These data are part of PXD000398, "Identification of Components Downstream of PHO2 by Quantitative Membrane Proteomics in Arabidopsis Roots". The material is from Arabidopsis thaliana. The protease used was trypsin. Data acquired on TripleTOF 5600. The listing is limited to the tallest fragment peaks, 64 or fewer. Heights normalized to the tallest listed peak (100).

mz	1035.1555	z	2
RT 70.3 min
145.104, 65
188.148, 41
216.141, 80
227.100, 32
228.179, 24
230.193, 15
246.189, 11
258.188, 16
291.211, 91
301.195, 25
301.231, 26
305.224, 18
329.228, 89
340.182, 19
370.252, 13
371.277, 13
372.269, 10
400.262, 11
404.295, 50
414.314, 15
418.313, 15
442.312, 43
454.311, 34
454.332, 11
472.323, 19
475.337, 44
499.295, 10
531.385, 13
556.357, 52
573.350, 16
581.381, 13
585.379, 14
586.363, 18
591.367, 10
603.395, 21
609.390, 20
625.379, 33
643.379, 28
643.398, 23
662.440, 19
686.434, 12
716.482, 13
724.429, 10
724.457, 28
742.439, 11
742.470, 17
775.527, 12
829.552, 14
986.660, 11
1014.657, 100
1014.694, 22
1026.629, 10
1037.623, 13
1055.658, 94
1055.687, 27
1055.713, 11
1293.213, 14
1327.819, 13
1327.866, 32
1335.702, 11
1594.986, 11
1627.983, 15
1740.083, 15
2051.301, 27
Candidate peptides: {"(itraq4)-AILNSVK(itraq4)PELLQALK(itraq4)": "99%"}
Modified residues: an iTRAQ 4-plex tag on the N-terminus, an iTRAQ 4-plex tag on K7 and an iTRAQ 4-plex tag on K15
Error: -1.0 ppm
Explained intensity: 55%
Bond coverage: 12 of 14
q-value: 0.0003
Stretches of unproven order: A1-I2, P8-E9
Ion assignments: 188.148 a1 | 291.211 y1 | 301.231 a2 | 329.228 b2 | 404.295 y2 | 414.314 a3 | 442.312 b3 | 475.337 y3 | 556.357 b4 | 573.350 internal NSVK(itraq4) | 586.363 y4-NH3 | 603.395 y4 | 625.379 b5-H2O | 643.398 b5 | 716.482 y5 | 724.457 b6-H2O | 742.470 b6 | 829.552 y6 | 986.660 a7 | 1014.657 b7 | 1026.629 p-NH3^2 | 1055.658 y8 | 1327.866 y9 | 1594.986 b12 | 1627.983 y12